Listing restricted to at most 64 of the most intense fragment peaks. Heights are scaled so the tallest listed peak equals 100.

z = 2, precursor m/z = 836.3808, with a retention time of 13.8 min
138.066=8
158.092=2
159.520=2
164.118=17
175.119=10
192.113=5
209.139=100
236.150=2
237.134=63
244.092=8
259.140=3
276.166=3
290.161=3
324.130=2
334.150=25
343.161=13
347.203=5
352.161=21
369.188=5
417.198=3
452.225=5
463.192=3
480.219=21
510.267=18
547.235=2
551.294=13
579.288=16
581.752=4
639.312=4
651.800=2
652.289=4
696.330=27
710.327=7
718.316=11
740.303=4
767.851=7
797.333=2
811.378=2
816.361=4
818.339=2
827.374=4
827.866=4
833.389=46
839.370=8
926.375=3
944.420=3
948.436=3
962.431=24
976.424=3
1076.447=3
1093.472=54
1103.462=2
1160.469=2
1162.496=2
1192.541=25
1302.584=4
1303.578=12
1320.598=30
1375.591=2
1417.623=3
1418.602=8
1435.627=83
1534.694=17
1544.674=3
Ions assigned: 175.12: y(1); 276.17: y(2); 347.20: y(3); 510.27: y(4); 639.31: y(5); 696.33: y(6); 833.39: y(7); 417.20: y(7)(2+); 962.43: y(8); 1093.47: y(9); 547.24: y(9)(2+); 1192.54: y(10); 1320.60: y(11); 1435.63: y(12); 718.32: y(12)(2+); 1534.69: y(13); 767.85: y(13)(2+); 237.13: b(2); 352.16: b(3); 480.22: b(4); 579.29: b(5); 710.33: b(6); 839.37: b(7); 976.42: b(8); 1162.50: b(10); 581.75: b(10)(2+); 158.09: y(1)-NH3; 259.14: y(2)-NH3; 816.36: y(7)-NH3; 944.42: y(8)-H2O; 1076.45: y(9)-NH3; 1302.58: y(11)-H2O; 1303.58: y(11)-NH3; 651.80: y(11)-H2O(2+); 652.29: y(11)-NH3(2+); 1417.62: y(12)-H2O; 1418.60: y(12)-NH3; 334.15: b(3)-H2O; 463.19: b(4)-NH3; 209.14: a(2); 452.23: a(4); 551.29: a(5); 811.38: a(7); 948.44: a(8); 827.37: prec-H2O(2+); 827.87: prec-NH3(2+); 244.09: internal-DQ; 324.13: internal-EHG; 343.16: internal-VDQ
Best candidate: HVDQVMEHGEYATR
P(correct): 99%
Alternatives: nothing close
Elemental formula: C70H106N22O24S; Calculated mass: 1670.7471 Da; Mass error: -0.0 ppm; Backbone bonds with an ion: 13 of 13; Observed mass: 1670.747 Da

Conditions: Proteins were cut into peptides with trypsin. Fragmentation = HCD.